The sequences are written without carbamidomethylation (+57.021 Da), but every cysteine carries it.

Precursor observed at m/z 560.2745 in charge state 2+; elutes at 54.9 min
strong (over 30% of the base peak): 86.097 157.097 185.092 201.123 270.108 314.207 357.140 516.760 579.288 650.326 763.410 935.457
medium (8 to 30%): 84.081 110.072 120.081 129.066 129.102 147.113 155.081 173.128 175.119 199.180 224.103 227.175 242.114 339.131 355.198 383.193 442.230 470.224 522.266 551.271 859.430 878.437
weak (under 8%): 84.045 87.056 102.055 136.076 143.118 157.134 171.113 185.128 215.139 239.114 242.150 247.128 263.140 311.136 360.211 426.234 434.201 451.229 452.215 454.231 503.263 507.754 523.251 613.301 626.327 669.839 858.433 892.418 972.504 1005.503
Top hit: SPGDLAGAFER
Est. probability: 99%
Other candidates: none found
Calculated mass: 1118.5356 Da; Precursor mass error: -1.1 ppm; Explained intensity: 74%; Cleavages seen: 9 of 10; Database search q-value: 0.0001; From protein: Thiamine pyrophosphate-binding protein (EHO51_01525, A0A3G8M0S9); Observed mass: 1118.534 Da; Residues whose order the peaks leave open: F9-E10
Matched peaks: imm(E-H2O) (84.05); imm(L/I) (86.10); imm(E) (102.06); imm(F) (120.08); internal AG (129.07); internal PG (155.08); a_2 (157.10); internal LA-CO (157.13); y_1 (175.12); b_2 (185.09); internal LA (185.13); b_3-H2O (224.10); b_3 (242.11); internal LAG (242.15); internal PGD (270.11); b_4-H2O (339.13); b_4 (357.14); internal PGDL (383.19); y_3-NH3 (434.20); a_5 (442.23); y_3 (451.23); b_5-H2O (452.22); internal PGDLA (454.23); b_5 (470.22); y_10-H2O++ (507.75); y_10++ (516.76); y_4 (522.27); b_6-H2O (523.25); parent-H2O++ (551.27); y_5 (579.29); y_6 (650.33); y_7 (763.41); y_8 (878.44); y_9 (935.46)

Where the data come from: This one is from Methylocystis hydrogenophila. Recorded for this sample: strain: SC2; material: cells. Proteins were subjected to digestion with trypsin. Which instrument? Q Exactive.